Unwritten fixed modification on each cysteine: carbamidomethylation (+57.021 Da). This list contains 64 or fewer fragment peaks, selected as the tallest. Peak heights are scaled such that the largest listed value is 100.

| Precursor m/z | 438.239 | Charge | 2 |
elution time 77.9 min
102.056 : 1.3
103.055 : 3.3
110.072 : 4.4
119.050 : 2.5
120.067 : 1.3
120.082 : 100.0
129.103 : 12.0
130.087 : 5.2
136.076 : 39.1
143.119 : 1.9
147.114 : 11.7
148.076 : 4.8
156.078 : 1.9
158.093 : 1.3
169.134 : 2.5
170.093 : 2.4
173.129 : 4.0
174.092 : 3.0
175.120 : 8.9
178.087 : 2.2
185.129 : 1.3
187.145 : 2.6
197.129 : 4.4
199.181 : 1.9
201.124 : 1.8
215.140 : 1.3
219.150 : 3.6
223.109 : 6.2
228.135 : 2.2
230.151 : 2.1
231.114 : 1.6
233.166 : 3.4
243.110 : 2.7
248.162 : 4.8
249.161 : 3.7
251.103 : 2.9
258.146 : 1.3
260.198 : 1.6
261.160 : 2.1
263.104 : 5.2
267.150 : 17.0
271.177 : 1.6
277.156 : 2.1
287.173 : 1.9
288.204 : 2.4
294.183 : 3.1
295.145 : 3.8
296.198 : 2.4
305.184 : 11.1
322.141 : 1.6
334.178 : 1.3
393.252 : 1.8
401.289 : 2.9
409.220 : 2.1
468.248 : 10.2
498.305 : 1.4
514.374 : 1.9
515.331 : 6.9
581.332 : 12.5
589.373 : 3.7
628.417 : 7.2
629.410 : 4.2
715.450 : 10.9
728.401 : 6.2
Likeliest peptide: FFLYGTK, 99%
Modified residues: none
Theoretical neutral mass: 874.4589 Da
Share of listed intensity explained: 65%
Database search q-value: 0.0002
From protein: Aminotransferase class V domain-containing protein (CAALFM_C102970WA, A0A1D8PCX5)
Protein's organism: Candida albicans
Observed mass: 874.463 Da
Residues whose order the peaks leave open: none
Assigned peaks: 120.082 is immonium F | 129.103 is y1-H2O | 130.087 is y1-NH3 | 136.076 is immonium Y | 147.114 is y1 | 230.151 is y2-H2O | 233.166 is int FL-CO | 248.162 is y2 | 249.161 is int LY-CO | 261.160 is int FL | 267.150 is a2 | 277.156 is int LY | 287.173 is y3-H2O | 295.145 is b2 | 305.184 is y3 | 322.141 is int YGT | 334.178 is int LYG | 468.248 is y4 | 581.332 is y5 | 728.401 is y6

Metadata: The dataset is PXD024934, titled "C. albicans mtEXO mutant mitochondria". Species: Candida albicans. Sample conditions: material: isolated mitochondria; extract: FASP trypsin digest. Peptides were produced with trypsin as the protease. MS instrument: LTQ Orbitrap Elite | fragmentation: HCD.